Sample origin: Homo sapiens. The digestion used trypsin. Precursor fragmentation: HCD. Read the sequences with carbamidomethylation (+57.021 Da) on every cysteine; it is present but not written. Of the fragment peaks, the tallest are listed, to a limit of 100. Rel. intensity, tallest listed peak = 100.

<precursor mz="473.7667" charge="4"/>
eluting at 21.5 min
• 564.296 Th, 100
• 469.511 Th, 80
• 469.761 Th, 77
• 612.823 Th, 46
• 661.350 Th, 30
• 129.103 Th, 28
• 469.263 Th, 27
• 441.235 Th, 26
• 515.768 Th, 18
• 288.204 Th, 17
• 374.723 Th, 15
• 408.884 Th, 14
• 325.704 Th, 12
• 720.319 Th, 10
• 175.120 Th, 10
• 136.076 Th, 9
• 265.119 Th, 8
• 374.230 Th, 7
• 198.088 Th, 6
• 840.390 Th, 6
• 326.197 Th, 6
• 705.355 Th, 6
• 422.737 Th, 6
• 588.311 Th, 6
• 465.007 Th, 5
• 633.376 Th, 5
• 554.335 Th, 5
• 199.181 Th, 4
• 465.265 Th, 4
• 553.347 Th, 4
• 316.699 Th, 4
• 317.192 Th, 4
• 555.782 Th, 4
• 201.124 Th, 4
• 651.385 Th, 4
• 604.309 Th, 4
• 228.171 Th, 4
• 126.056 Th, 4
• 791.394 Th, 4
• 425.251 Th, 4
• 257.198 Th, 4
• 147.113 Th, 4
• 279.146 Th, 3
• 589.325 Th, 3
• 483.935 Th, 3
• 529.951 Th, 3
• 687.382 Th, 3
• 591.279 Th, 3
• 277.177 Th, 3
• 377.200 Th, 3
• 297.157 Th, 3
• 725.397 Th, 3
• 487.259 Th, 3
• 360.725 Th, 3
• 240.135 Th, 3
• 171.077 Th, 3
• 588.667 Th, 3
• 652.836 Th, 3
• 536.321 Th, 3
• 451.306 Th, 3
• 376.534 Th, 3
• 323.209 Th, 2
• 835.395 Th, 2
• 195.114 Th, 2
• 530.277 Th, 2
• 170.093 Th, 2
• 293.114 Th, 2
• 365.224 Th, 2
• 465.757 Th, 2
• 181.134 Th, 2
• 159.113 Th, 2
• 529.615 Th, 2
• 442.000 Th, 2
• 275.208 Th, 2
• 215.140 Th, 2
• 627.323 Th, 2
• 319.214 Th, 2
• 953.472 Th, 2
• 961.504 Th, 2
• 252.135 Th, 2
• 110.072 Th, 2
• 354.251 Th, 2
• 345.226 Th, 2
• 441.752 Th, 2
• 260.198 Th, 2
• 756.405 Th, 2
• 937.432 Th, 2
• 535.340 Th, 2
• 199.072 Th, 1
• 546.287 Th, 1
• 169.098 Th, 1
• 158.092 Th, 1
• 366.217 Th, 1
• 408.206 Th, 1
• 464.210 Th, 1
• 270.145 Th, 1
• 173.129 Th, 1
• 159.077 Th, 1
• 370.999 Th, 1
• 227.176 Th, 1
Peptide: QSVKKPPPGEAAREELR (almost certain)
Modifications: none
Calculated monoisotopic mass: 1891.0276 Da
Precursor mass error: +5.3 ppm
Protein match: Muscarinic acetylcholine receptor M4 (CHRM4, P08173)
Protein positions: 252-268
Organism: Homo sapiens
Peak assignments:
158.092 → y1-NH3
175.120 → y1
195.114 → internal PP
198.088 → b2-H2O
199.072 → b2-NH3
228.171 → internal VK
252.135 → internal PPG
257.198 → internal KK
277.177 → b5-H2O++
288.204 → y2
297.157 → b3-H2O
323.209 → internal KPP
325.704 → b6-H2O++
326.197 → b6-NH3++
354.251 → internal KKP
374.230 → b7-H2O++
374.723 → b7-NH3++
376.534 → y10+++
408.884 → y11+++
422.737 → y7++
425.251 → b4-H2O
441.235 → y12+++
441.752 → y16++++
442.000 → y16++++ isotope
451.306 → internal KKPP
469.263 → prec-H2O++++
469.511 → prec-NH3++++
469.761 → prec-NH3++++ isotope
483.935 → y13+++
487.259 → y8++
515.768 → y9++
546.287 → y4
553.347 → b5-H2O
554.335 → b5-NH3
555.782 → y10-NH3++
564.296 → y10++
588.667 → y16+++
604.309 → y11-NH3++
612.823 → y11++
651.385 → b6-NH3
652.836 → y12-NH3++
661.350 → y12++
725.397 → y13++
756.405 → y6-NH3